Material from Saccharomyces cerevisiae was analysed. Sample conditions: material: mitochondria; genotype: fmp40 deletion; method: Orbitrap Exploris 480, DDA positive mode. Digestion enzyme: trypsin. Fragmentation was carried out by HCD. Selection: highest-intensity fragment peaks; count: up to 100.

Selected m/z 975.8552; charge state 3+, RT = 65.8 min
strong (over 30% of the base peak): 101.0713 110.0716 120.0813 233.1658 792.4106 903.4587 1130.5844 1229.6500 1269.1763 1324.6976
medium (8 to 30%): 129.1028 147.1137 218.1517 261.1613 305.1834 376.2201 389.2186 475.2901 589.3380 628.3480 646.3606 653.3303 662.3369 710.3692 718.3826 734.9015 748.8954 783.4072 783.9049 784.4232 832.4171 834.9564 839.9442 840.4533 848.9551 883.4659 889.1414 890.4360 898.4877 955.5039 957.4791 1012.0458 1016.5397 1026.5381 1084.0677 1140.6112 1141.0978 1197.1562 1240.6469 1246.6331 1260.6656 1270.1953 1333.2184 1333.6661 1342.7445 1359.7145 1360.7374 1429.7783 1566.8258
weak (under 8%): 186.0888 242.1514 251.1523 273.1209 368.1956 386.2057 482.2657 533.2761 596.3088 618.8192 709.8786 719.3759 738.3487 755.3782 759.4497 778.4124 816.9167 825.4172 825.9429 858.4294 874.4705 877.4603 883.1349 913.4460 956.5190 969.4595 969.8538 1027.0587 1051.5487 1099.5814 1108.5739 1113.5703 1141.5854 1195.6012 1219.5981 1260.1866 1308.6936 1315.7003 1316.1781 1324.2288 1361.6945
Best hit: FIQGSLLDKEDLHSLVNIANENVASAK
Match confidence: near certain
Next best: none
Mods: none
Molecular formula: C128H209N35O43
Error: +6.6 ppm
Explained intensity: 77%
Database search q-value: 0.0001
Taxon: Saccharomyces cerevisiae
Measured neutral mass: 2924.544 Da
Assigned peaks: {"Q immonium": 101.07, "H immonium": 110.07, "F immonium": 120.08, "y1-H2O": 129.10, "y1": 147.11, "internal QG": 186.09, "y2": 218.15, "a2": 233.17, "internal IQ": 242.15, "internal LH": 251.15, "b2": 261.16, "internal QGS": 273.12, "y3": 305.18, "y4": 376.22, "internal IQGS": 386.21, "b3": 389.22, "y5": 475.29, "b5": 533.28, "y6": 589.34, "b6-H2O": 628.35, "b6": 646.36, "y7": 718.38, "b13++": 748.90, "b7": 759.45, "b14-H2O++": 783.41, "y15++": 783.90, "b14++": 792.41, "y8": 832.42, "b15-H2O++": 839.94, "y16++": 840.45, "b15++": 848.96, "b8": 874.47, "y25+++": 889.14, "b16++": 898.49, "y9": 903.46, "b17++": 955.50, "prec-H2O+++": 969.85, "b18++": 1012.05, "y10": 1016.54, "y19++": 1026.54, "y20++": 1084.07, "y11-NH3": 1113.57, "y11": 1130.58, "y21++": 1140.61, "y22++": 1197.16, "y12": 1229.65, "y23++": 1240.65, "b11": 1246.63, "y24-H2O++": 1260.19, "y24-NH3++": 1260.67, "y24++": 1269.18, "y13-H2O": 1324.70, "y25++": 1333.22, "y13": 1342.74, "b12": 1359.71, "y14": 1429.78, "y15": 1566.83}